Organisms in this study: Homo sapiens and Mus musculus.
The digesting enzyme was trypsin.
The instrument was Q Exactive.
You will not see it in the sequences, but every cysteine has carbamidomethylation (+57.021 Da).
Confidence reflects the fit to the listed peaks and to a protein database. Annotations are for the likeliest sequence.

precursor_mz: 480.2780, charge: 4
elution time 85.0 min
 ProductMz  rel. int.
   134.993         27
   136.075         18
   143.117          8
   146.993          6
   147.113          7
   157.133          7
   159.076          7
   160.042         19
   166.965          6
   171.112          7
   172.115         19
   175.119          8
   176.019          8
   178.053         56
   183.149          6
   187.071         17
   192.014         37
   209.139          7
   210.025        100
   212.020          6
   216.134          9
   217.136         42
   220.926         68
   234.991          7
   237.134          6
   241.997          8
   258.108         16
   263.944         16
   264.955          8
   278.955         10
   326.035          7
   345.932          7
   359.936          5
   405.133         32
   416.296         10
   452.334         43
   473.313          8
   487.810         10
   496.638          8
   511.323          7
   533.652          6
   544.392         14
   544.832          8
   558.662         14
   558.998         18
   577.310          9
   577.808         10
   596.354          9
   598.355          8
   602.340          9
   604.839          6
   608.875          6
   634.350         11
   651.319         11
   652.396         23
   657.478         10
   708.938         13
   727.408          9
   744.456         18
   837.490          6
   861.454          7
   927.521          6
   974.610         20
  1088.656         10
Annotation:
- 147.113: y1 +K
- 416.296: y3 +LR
- 544.392: y4 +K
- 657.478: y5 +I
- 974.610: y8 +PGY
- 487.810: y8^2
- 1088.656: y9 +N
- 544.832: y9^2
- 608.875: y10^2 +K
- 652.396: y11^2 +S
- 708.938: y12^2 +L
- 744.456: y13^2 +A
- 496.638: y13^3
- 837.490: y15^2 +GE
- 558.662: y15^3
- 596.354: y16^3 +L
- 217.136: a2
- 258.108: int GEA
- 136.075: immonium Y
- 558.998: y15^3 M+1
Proposed sequence: MLGEALSKNPGYIKLRK (99%)
Mods: none
Calculated mass: 1917.0870 Da
Mass error: -2.1 ppm
Matched intensity: 29%
Protein match: Prohibitin-2 (PHB2, Q99623)
Taxon: Homo sapiens
Precursor neutral mass: 1917.083 Da
Order not fixed by the main ion series: G3-E4, P10-Y12, L15-R16